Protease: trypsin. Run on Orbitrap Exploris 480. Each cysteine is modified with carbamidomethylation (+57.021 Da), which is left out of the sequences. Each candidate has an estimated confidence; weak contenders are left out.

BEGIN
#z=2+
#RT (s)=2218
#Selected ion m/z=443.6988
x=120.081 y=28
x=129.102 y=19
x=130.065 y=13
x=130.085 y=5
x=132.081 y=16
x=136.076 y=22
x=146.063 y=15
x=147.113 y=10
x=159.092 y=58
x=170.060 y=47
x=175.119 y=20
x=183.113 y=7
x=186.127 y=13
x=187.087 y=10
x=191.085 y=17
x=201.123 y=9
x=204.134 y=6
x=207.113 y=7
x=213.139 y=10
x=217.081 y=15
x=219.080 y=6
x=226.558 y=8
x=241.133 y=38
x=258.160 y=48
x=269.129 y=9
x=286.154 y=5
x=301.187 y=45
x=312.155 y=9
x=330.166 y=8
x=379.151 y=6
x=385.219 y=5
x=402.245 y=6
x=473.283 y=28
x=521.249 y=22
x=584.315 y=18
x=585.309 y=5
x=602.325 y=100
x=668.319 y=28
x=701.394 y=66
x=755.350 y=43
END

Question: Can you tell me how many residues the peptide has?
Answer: 7 residues in total.

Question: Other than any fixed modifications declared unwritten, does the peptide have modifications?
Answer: Negative.

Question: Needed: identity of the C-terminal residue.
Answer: It is arginine (R).

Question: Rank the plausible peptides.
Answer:
1) MSFSQMR 0.98

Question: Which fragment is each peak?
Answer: y6 = 755.350 | imm. F = 120.081 | y5 = 668.319 | y4 = 521.249 | y1 = 175.119 | a2 = 191.085 | b2 = 219.080
Apparently also in the isolation window: WVEANIR, charge 2, m/z 444.24; its peaks: b2 = 286.154 | y3 = 402.245 | y4 = 473.283 | y5 = 602.325 | y6 = 701.394